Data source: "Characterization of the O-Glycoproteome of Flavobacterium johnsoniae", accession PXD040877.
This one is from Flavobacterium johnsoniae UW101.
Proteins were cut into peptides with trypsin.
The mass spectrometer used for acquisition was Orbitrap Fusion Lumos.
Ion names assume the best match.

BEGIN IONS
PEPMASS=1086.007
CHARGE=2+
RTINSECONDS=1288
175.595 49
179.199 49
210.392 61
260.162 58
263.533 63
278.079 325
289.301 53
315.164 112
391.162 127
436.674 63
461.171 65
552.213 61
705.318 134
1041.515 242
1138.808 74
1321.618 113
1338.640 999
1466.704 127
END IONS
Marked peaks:
278.079,b2
315.164,internal NLS
391.162,b3
461.171,b4-NH3
705.318,b6
1041.515,y9
1321.618,y12-NH3
1338.640,y12
1466.704,y13
Proposed sequence: M(diox)NLSNLQPAEGSTHNQNKR
ID confidence: tentative